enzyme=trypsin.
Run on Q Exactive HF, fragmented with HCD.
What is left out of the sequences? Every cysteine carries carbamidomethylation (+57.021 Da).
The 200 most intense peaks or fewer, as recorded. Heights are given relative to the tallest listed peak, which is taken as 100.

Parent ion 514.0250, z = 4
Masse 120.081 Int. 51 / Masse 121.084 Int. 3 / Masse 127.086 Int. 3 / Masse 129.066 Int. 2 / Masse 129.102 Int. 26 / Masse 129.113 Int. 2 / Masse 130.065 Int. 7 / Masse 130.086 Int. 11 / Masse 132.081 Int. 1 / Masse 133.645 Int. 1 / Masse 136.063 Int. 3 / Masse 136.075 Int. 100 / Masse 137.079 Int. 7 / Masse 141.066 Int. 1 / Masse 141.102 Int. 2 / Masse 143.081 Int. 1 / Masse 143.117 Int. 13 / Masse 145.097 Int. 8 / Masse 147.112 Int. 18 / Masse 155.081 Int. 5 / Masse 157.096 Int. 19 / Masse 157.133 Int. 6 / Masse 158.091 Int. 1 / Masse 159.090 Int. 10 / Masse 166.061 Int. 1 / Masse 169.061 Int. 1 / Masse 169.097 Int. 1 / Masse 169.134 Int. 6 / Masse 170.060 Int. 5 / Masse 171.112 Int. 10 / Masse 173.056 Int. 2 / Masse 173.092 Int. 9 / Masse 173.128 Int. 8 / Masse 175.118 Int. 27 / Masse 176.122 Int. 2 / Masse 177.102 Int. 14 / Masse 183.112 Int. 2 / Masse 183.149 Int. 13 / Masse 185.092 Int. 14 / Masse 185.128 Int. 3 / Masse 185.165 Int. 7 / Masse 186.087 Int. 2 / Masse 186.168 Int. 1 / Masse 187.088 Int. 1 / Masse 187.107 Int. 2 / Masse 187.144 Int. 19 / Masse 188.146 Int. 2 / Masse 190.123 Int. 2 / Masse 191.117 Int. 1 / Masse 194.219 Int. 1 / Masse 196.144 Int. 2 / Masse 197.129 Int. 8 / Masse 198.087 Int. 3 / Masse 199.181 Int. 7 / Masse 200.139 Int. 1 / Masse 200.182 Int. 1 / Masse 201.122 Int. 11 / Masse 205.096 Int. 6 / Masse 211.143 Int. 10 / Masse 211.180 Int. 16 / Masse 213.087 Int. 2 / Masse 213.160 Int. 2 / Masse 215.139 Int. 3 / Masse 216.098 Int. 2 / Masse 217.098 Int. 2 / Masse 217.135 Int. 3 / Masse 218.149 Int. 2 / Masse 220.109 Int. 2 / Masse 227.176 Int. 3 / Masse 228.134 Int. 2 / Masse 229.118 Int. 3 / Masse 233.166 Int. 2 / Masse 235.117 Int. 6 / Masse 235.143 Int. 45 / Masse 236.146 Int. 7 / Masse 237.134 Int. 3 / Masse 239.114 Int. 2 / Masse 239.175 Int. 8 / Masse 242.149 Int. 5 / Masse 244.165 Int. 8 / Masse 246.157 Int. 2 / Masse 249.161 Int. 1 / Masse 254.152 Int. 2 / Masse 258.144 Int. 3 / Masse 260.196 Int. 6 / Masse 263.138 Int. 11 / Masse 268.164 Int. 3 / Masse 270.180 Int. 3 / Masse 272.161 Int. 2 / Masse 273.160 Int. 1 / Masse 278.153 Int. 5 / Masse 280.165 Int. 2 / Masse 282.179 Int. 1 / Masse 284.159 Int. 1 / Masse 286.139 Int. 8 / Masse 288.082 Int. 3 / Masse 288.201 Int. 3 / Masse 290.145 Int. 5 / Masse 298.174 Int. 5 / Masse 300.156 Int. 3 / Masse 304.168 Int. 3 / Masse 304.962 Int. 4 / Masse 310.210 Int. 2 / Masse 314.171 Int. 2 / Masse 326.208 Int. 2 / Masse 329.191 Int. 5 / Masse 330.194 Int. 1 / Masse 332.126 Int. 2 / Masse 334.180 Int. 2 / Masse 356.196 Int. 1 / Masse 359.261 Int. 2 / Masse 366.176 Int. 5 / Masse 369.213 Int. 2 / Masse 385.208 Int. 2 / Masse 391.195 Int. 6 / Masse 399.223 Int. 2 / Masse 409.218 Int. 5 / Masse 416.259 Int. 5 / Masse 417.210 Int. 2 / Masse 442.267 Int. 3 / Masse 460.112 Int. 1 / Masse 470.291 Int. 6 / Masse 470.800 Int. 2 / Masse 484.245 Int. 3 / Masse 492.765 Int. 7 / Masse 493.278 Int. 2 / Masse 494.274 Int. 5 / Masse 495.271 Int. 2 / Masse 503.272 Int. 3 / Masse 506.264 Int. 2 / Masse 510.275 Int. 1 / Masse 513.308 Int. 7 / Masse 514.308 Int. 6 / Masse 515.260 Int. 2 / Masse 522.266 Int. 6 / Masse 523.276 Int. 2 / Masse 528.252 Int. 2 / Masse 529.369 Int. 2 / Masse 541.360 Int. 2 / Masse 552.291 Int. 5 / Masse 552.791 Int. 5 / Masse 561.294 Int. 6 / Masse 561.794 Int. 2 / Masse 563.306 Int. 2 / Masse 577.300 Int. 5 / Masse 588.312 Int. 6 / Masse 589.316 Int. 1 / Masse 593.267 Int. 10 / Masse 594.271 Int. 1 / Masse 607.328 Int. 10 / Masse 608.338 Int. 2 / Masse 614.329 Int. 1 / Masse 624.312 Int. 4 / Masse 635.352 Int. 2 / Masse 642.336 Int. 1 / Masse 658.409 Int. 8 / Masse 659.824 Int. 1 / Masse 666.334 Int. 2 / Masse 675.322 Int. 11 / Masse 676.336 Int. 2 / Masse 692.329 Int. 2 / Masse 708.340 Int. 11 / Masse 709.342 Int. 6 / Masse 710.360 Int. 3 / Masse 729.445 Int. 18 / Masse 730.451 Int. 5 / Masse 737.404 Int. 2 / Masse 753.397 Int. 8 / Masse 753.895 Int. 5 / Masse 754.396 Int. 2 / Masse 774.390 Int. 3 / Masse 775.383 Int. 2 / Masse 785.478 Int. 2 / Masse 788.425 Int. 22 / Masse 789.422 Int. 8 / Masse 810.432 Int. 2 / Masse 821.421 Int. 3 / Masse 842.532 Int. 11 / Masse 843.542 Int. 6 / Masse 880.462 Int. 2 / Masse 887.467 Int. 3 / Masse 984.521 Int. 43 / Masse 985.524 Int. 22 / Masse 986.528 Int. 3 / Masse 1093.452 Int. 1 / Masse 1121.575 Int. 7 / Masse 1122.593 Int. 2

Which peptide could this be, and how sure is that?
YVATLGVEVHPLVFHTN[Deamidated]R
Chance of being right: 0.99

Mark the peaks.
175.118 = y1, 290.145 = y2, 391.195 = y3, 528.252 = y4, 675.322 = y5, 774.390 = y6, 887.467 = y7, 984.521 = y8, 492.765 = y8++, 1121.575 = y9, 561.294 = y9++, 753.397 = y13++, 263.138 = b2, 334.180 = b3, 158.091 = y1-NH3, 484.245 = y8-NH3++, 552.291 = y9-H2O++, 666.334 = y11-H2O++, 417.210 = b4-H2O, 235.143 = a2, 254.152 = VAT-H2O internal, 270.180 = LGV internal, 272.161 = VAT internal, 286.139 = GVE internal, 310.210 = PLV internal, 366.176 = EVH internal, 385.208 = GVEV internal, 399.223 = LGVE internal, 120.081 = imm F, 129.113 = imm R, 136.075 = imm Y, 121.084 = imm F M+1, 137.079 = imm Y M+1, 176.122 = y1 M+1, 236.146 = a2 M+1, 552.791 = y9-H2O++ M+1, 561.794 = y9++ M+1, 753.895 = y13++ M+1, 754.396 = y13++ M+2, 985.524 = y8 M+1, 986.528 = y8 M+2

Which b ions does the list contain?
b2 and b3.